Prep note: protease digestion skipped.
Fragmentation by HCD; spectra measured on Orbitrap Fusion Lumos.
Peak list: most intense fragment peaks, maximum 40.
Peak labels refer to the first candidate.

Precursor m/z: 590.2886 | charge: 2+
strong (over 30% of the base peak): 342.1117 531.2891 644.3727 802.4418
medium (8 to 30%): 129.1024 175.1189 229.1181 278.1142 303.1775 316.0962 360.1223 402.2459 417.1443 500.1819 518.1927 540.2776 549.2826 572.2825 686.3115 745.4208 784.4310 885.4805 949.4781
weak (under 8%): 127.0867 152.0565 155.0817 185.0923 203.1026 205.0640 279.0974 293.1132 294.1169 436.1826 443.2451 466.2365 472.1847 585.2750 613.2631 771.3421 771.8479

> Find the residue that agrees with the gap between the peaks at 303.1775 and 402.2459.
The gap comes to 99.0684. The residue that fits is valine (V), residue mass 99.0684.

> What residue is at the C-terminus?
Arginine, i.e. R.

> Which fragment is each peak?
y1 = 175.1189, y2 = 303.1775, y3 = 402.2459, y4 = 531.2891, y5 = 644.3727, y6 = 745.4208, y7 = 802.4418, y8 = 949.4781, y7-H2O = 784.4310, y8-CH4SO = 885.4805, y8-H2O++ = 466.2365, b3-H2O = 360.1223, b4-H2O = 417.1443, b5-H2O = 518.1927, a2 = 203.1026, internal M[+15.9949]G = 205.0640, internal EV = 229.1181

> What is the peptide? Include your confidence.
ETM[+15.9949]GTIEVQR
Conf.: 0.99

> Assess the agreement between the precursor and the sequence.
The computed m/z is 590.2873; the error is therefore +2.1 ppm.

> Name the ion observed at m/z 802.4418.
The signal at m/z 802.4418 corresponds to y7, namely the last 7 residues (GTIEVQR), charge 1+.